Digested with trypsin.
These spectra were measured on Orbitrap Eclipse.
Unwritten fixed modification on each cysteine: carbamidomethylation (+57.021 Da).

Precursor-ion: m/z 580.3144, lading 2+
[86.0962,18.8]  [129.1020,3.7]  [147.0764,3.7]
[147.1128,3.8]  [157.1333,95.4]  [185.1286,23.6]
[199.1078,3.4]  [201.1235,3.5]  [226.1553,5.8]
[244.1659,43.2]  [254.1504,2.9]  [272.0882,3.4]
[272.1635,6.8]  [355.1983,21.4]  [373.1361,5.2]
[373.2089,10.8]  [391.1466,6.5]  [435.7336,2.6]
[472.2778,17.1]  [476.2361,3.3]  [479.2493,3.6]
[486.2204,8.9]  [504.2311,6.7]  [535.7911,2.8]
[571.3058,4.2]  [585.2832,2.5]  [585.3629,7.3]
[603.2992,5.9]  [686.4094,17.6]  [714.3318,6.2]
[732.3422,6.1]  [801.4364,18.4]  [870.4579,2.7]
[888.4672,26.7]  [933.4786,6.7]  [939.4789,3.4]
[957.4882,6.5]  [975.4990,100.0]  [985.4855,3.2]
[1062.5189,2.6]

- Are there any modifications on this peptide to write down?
  No modifications to list.

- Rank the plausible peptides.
  ALSSDTIVEPK - 99%

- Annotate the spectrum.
  y9+ = 975.4990 | a2+ = 157.1333 | y2+ = 244.1659 | y8+ = 888.4672 | b2+ = 185.1286 | y3-H2O+ = 355.1983 | imm(L/I) = 86.0962 | y7+ = 801.4364 | y6+ = 686.4094 | y4+ = 472.2778 | y3+ = 373.2089 | y5+ = 585.3629 | b3+ = 272.1635 | int(SSDT) = 391.1466 | y9-H2O+ = 957.4882 | y2-H2O+ = 226.1553 | precursor-H2O++ = 571.3058 | y1+ = 147.1128 | y1-H2O+ = 129.1020 | y9-H2O++ = 479.2493 | int(LS) = 201.1235 | b3-H2O+ = 254.1504 | y10-H2O++ = 535.7911 | y8-H2O+ = 870.4579 | y8-H2O++ = 435.7336

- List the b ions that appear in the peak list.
  b2 and b3.

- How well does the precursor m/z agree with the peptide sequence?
  Calculated m/z: 580.3139; error: +0.9 ppm.

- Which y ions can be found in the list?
  y1, y2, y3, y4, y5, y6, y7, y8 and y9.

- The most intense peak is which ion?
  The ion at m/z 975.4990 is y9+, corresponding to the last 9 residues (SSDTIVEPK), charge 1+.